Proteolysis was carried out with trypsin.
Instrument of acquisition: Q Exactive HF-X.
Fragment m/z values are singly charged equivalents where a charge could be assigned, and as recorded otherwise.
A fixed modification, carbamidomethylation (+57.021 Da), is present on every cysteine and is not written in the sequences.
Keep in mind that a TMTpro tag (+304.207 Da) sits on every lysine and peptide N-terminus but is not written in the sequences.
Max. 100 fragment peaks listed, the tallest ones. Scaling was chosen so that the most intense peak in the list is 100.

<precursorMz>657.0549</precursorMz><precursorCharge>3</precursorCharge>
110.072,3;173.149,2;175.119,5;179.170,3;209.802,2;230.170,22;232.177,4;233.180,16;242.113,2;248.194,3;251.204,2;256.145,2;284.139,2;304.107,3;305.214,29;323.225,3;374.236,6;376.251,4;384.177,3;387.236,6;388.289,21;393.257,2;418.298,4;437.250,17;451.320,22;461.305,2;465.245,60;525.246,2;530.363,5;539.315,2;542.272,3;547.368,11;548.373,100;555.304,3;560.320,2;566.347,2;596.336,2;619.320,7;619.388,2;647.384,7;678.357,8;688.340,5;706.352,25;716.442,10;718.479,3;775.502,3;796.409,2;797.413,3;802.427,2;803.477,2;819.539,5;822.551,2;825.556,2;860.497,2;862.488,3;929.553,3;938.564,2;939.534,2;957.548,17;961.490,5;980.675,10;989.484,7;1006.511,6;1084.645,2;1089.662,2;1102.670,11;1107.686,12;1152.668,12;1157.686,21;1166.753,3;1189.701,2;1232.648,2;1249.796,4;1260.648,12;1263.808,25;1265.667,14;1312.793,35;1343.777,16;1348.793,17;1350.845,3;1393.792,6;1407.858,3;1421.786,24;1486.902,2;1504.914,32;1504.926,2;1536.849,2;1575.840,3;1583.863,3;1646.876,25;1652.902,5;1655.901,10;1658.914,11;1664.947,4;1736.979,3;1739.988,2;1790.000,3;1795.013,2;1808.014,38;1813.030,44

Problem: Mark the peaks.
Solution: int. PGS (242.113) | intact tag (305.214) | a1 (437.250) | y1 (451.320) | b1 (465.245) | int. PGSPW (525.246) | y2-H2O (530.363) | y2 (548.373) | b3 (619.320) | a4 (678.357) | b4-H2O (688.340) | b4 (706.352) | int. PWK (716.442) | int. SPWK (803.477) | int. PGSPWK (957.548) | a6 (961.490) | y3 (980.675) | b6 (989.484) | y4 (1166.753) | y5 (1263.808) | y6 (1350.845) | a7 (1393.792) | y7 (1407.858) | b7 (1421.786) | y8-H2O (1486.902) | y8 (1504.914)

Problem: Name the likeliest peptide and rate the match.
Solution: CPGSPWKPK - confident

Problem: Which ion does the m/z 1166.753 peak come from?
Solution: The signal at m/z 1166.753 is annotated y4: the last 4 residues (WKPK), charge 1+.

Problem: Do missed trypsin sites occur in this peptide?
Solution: There are none.

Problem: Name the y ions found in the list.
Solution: y1, y2, y3, y4, y5, y6, y7 and y8.

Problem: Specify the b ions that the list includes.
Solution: b1, b3, b4, b6 and b7.